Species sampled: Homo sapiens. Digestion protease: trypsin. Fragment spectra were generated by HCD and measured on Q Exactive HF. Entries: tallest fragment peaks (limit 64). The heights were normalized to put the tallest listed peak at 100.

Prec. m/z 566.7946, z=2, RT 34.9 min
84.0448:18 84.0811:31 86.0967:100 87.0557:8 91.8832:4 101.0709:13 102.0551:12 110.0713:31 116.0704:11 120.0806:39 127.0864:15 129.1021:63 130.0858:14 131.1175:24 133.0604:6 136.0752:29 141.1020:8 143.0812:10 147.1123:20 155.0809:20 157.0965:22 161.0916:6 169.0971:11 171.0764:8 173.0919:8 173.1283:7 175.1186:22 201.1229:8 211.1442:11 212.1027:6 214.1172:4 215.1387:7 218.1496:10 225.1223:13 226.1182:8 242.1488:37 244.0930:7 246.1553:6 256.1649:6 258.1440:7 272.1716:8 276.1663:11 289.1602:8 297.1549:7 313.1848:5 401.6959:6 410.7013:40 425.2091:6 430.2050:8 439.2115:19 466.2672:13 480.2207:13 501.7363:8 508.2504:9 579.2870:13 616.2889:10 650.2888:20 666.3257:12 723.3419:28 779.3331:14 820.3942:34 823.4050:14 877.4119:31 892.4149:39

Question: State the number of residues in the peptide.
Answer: The peptide is 12 residues long.

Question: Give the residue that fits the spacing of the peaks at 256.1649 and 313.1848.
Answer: The step is 57.0199; glycine (G) has residue mass 57.0215 and matches it.

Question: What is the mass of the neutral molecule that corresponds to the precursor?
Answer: Evaluating 2 × (m/z − 1.00728) gives 1131.575 Da.

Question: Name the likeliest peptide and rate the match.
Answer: VGVGPGSVCTTR
ID confidence: 0.99
Other contenders: none found

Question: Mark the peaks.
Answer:
a2	129.1021
b2	157.0965
y1	175.1186
internal GPG	212.1027
internal GVG	214.1172
b3	256.1649
y2	276.1663
b4	313.1848
y8-H2O²⁺	401.6959
y8²⁺	410.7013
y9-H2O²⁺	430.2050
y9²⁺	439.2115
y4	480.2207
y11-H2O²⁺	508.2504
y5	579.2870
y6	666.3257
y7	723.3419
y8	820.3942
y9	877.4119

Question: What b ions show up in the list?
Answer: b2, b3 and b4.

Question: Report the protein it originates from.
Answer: GMP reductase 1 (GMPR, P36959), residues 178 to 189.